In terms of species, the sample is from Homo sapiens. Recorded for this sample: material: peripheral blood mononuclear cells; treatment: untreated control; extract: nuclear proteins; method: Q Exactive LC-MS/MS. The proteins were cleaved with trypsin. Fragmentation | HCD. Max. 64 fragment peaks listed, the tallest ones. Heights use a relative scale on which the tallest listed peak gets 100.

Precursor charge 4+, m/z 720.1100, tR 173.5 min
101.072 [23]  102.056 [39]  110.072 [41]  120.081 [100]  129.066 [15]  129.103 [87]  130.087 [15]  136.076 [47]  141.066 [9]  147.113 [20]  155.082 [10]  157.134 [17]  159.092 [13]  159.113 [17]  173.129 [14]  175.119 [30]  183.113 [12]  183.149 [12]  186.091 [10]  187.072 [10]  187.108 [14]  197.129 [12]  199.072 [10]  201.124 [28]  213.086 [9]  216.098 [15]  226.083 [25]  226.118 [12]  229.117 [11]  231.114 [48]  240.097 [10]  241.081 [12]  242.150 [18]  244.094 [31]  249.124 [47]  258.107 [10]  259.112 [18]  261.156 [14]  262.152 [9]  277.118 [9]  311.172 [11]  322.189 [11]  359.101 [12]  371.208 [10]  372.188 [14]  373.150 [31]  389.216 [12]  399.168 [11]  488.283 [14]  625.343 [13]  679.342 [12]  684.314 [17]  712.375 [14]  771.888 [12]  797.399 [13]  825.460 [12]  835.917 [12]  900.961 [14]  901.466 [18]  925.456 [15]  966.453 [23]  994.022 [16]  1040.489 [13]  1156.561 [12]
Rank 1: EFNEEGALSVLQQFKESDLSHVQNK selected as M+1
Est. probability: 90%
Explained intensity: 51% | Residues the ladder does not order: E1-F2, N3-L8, S9-V10, L11-K15, S17-D18
Labelled peaks:
101.072 [23] [Q immonium]  102.056 [39] [a1]  110.072 [41] [H immonium]  120.081 [100] [F immonium]  129.066 [15] [unknown]  129.103 [87] [y1-H2O]  130.087 [15] [y1-NH3]  136.076 [47] [unknown]  141.066 [9] [unknown]  147.113 [20] [y1]  155.082 [10] [unknown]  157.134 [17] [unknown]  159.092 [13] [unknown]  159.113 [17] [unknown]  173.129 [14] [unknown]  175.119 [30] [unknown]  183.113 [12] [unknown]  183.149 [12] [unknown]  186.091 [10] [unknown]  187.072 [10] [unknown]  187.108 [14] [unknown]  197.129 [12] [unknown]  199.072 [10] [unknown]  201.124 [28] [unknown]  213.086 [9] [unknown]  216.098 [15] [unknown]  226.083 [25] [unknown]  226.118 [12] [unknown]  229.117 [11] [unknown]  231.114 [48] [unknown]  240.097 [10] [EGA-H2O internal]  241.081 [12] [unknown]  242.150 [18] [GAL internal]  244.094 [31] [unknown]  249.124 [47] [a2]  258.107 [10] [EGA internal]  259.112 [18] [unknown]  261.156 [14] [y2]  262.152 [9] [unknown]  277.118 [9] [b2]  311.172 [11] [unknown]  322.189 [11] [unknown]  359.101 [12] [unknown]  371.208 [10] [unknown]  372.188 [14] [y3-NH3]  373.150 [31] [b3-H2O]  389.216 [12] [y3]  399.168 [11] [unknown]  488.283 [14] [y4]  625.343 [13] [y5]  679.342 [12] [unknown]  684.314 [17] [unknown]  712.375 [14] [y6]  771.888 [12] [y13-NH3^2]  797.399 [13] [unknown]  825.460 [12] [y7]  835.917 [12] [y14-NH3^2]  900.961 [14] [y15^2]  901.466 [18] [y15^2 13C]  925.456 [15] [b16^2]  966.453 [23] [unknown]  994.022 [16] [y17^2]  1040.489 [13] [unknown]  1156.561 [12] [y10]